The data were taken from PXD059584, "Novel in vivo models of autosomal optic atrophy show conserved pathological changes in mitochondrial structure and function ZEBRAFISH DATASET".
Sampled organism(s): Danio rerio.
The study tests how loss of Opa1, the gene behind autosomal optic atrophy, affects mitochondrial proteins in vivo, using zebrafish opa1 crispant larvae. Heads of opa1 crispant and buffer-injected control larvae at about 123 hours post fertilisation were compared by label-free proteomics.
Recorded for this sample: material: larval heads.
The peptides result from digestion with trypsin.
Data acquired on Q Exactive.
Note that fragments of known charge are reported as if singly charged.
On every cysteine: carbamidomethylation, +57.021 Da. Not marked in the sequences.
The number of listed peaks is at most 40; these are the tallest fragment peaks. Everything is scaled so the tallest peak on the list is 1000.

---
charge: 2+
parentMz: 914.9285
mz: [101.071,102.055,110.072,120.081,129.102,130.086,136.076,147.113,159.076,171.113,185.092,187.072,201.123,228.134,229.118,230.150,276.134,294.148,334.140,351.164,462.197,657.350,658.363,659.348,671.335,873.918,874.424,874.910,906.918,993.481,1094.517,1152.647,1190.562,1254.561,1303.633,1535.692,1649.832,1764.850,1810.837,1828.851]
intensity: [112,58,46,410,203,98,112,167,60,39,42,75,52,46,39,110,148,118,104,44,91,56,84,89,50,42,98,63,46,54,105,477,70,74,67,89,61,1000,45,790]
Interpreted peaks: 147.113 = y1, 294.148 = y2, 1254.561 = y10, 187.072 = b2, 334.140 = b3, 462.197 = b4, 993.481 = b8, 1094.517 = b9, 1535.692 = b13, 129.102 = y1-H2O, 130.086 = y1-NH3, 230.150 = y2-CH4SO, 671.335 = y6-CH4SO, 1649.832 = y14-CH4SO, 159.076 = a2, 1828.851 = precursor, 101.071 = immonium Q, 102.055 = immonium E, 120.081 = immonium F
ID: DAFQLFDRTPTNEM[Oxidation]K
Confidence: 0.99
Mods: oxidation on M14
Molecular formula: C79H121N21O27S
Monoisotopic mass: 1827.8461 Da
Precursor error: -2.0 ppm
Matched intensity: 51%
Bonds covered: 8 of 14
Protein match: Atrial myosin light chain (myl13, Q7ZUB0)
Residues: 47-61
Organism: Danio rerio
Observed mass: 1827.842 Da
Residues the ladder does not order: D1-A2, F6-R8, P10-E13